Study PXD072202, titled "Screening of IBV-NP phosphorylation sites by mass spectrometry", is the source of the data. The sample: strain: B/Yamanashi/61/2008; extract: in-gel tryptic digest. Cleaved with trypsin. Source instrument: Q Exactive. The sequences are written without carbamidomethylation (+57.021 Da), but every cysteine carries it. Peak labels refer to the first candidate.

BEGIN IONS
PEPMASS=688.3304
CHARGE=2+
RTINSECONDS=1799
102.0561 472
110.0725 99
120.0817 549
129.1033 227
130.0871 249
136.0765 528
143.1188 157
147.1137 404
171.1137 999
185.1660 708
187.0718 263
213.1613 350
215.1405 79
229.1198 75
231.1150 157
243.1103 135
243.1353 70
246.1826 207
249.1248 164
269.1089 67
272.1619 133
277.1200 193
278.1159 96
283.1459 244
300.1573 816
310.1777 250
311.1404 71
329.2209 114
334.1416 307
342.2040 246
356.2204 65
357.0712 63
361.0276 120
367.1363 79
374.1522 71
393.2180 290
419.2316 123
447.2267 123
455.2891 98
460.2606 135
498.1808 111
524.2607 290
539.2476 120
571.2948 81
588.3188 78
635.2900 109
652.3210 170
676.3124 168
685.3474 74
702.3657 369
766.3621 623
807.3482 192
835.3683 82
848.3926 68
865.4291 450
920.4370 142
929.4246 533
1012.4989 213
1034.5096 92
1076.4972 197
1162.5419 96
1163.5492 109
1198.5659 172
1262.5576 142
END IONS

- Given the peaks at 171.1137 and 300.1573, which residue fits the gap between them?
  Between the peaks lies a gap of 129.0436, matching glutamate (E), for which the residue mass is 129.0426.

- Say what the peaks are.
    147.1137 y1 +K
  246.1826 y2 +V
  393.2180 y3 +M[Oxidation]
  524.2607 y4 +M
  652.3210 y5 +Q
  766.3621 y6 +N
  929.4246 y7 +Y
  1076.4972 y8 +F
  1262.5576 y10 +GE
  171.1137 b2 +LG
  300.1573 b3 +E
  447.2267 b4 +F
  129.1033 y1-H2O
  130.0871 y1-NH3
  329.2209 y3-CH4SO
  460.2606 y4-CH4SO
  588.3188 y5-CH4SO
  635.2900 y5-NH3
  702.3657 y6-CH4SO
  865.4291 y7-CH4SO
  1012.4989 y8-CH4SO
  1198.5659 y10-CH4SO
  835.3683 b7-NH3
  143.1188 a2
  272.1619 a3
  419.2316 a4
  187.0718 int GE
  243.1103 int NQ
  249.1248 int EF-CO
  277.1200 int EF
  278.1159 int YN
  283.1459 int FY-CO
  311.1404 int FY
  334.1416 int GEF
  374.1522 int NQM
  102.0561 imm E
  120.0817 imm F
  136.0765 imm Y

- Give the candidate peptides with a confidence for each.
  1. LGEFYNQMM[Oxidation]VK (confidence 95%)

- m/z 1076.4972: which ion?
  m/z 1076.4972 is labelled y8, which refers to the last 8 residues (FYNQMMVK), charge 1+.

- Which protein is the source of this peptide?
  Nucleoprotein (NP, A0A6G9JWQ2, Influenza B), residues 86 to 96.

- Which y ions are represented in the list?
  y1, y2, y3, y4, y5, y6, y7, y8 and y10.

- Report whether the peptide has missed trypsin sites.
  Zero missed sites.